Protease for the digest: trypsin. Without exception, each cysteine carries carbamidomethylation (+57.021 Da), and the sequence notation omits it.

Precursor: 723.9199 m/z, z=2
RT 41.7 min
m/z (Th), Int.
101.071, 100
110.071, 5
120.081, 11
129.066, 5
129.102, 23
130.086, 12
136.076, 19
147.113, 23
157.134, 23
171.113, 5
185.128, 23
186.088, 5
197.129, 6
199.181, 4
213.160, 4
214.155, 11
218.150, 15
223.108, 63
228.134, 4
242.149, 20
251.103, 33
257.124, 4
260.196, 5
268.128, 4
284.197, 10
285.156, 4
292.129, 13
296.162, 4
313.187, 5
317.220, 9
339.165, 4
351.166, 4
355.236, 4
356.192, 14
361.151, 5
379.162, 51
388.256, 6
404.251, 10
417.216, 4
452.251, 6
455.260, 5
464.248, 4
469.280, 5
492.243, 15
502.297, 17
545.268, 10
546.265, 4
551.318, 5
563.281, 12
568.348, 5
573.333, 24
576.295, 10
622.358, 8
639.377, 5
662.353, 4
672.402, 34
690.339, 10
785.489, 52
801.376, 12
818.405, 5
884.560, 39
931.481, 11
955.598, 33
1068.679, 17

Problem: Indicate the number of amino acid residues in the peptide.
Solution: Peptide length = 14 residues.

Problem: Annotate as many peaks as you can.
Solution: y1 +K at 147.11 | y2 +A at 218.15 | y3 +V at 317.22 | y4 +A at 388.26 | y5 +N at 502.30 | y6 +A at 573.33 | y7 +V at 672.40 | y8 +I at 785.49 | y9 +V at 884.56 | y10 +A at 955.60 | y11 +L at 1068.68 | b2 +SY at 251.10 | b3 +Q at 379.16 | b4 +L at 492.24 | b5 +A at 563.28 | b6 +V at 662.35 | y1-H2O at 129.10 | y1-NH3 at 130.09 | b3-H2O at 361.15 | b5-H2O at 545.27 | b5-NH3 at 546.27 | a2 at 223.11 | a3 at 351.17 | a4 at 464.25 | internal LA-CO at 157.13 | internal AV at 171.11 | internal LA at 185.13 | internal AN at 186.09 | internal VI at 213.16 | internal QL-CO at 214.16 | internal QL at 242.15 | internal ANA at 257.12 | internal LAV at 284.20 | internal VAN at 285.16 | internal YQ at 292.13 | internal QLA at 313.19 | internal VANA at 356.19 | imm. Q at 101.07 | imm. Y at 136.08

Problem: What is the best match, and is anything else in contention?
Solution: SYQLAVIVANAVAK 99%

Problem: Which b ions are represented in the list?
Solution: b2, b3, b4, b5 and b6.

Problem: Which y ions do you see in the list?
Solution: y1, y2, y3, y4, y5, y6, y7, y8, y9, y10 and y11.

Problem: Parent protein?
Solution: UPF0174 protein HP_1588 (HP_1588, O26107, Helicobacter pylori), residues 164 to 177.